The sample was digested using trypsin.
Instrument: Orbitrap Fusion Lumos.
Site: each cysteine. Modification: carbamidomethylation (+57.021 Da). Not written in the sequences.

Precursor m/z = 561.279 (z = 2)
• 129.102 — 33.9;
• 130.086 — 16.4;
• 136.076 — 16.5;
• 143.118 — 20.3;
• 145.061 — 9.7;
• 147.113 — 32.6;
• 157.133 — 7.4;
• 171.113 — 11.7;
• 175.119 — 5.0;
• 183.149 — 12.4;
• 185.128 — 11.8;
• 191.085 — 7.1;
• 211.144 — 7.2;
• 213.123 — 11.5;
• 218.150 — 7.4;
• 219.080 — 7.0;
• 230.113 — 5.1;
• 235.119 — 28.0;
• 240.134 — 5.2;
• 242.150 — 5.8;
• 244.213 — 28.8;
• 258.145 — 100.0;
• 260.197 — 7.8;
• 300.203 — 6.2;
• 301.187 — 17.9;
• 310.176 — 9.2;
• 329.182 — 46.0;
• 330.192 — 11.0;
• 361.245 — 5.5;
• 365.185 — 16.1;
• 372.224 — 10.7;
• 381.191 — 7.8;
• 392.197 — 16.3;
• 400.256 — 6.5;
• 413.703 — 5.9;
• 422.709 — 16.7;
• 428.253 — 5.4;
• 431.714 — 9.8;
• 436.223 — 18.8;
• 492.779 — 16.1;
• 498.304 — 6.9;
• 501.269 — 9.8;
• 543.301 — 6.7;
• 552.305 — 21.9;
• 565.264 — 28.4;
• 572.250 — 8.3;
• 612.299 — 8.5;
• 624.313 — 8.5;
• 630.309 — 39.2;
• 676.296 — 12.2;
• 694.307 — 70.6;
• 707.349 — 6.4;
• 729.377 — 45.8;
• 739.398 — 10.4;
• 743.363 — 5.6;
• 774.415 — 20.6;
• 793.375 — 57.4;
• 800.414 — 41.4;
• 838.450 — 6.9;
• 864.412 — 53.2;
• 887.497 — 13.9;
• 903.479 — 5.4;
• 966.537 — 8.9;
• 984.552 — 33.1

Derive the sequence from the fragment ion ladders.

Precursor m/z = 561.279, charge = 2+, neutral mass = 1120.543 Da.

Starting from water plus a proton (19.018), the y series reads from the C-terminus:
y1 147.113: +128.095 = K
y2 218.150: +71.037 = A
y3 365.185: +147.035 = M(+15.99)
y4 436.223: +71.038 = A
y5 565.264: +129.041 = E
y6 694.307: +129.043 = E
y7 793.375: +99.068 = V
y8 864.412: +71.037 = A
The last y ion falls 257.14 short of MH+, which corresponds to a mass that would fit E + K, or R + T

b series, N-terminal end first, starting from the mass of a proton (1.007):
b2 145.061: +144.054 = a mass that would fit G + S
b3 258.145: +113.084 = L/I
b4 329.182: +71.037 = A
b5 428.253: +99.071 = V

Putting the steps together: [gap 144.054]LAVEEAM[+15.9949]AK. This is not a full sequence. Leu and Ile weigh the same, so both are written L.

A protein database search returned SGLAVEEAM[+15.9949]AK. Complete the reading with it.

The gap of 144.054 is SG, calculated 144.053.
The whole peptide comes to 1120.543 Da, against 1120.543 measured.

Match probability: 0.99
Matched peaks: {"147.113": "y1", "218.150": "y2", "365.185": "y3", "436.223": "y4", "565.264": "y5", "694.307": "y6", "793.375": "y7", "864.412": "y8", "145.061": "b2", "258.145": "b3", "329.182": "b4", "428.253": "b5", "129.102": "y1-18", "130.086": "y1-17", "372.224": "y4-64", "501.269": "y5-64", "630.309": "y6-64", "676.296": "y6-18", "729.377": "y7-64", "800.414": "y8-64", "240.134": "b3-18", "301.187": "a4", "400.256": "a5", "143.118": "internal GL-28", "157.133": "internal LA-28", "171.113": "internal GL", "185.128": "internal LA", "191.085": "internal AM[+15.9949]-28", "219.080": "internal AM[+15.9949]", "242.150": "internal GLA"}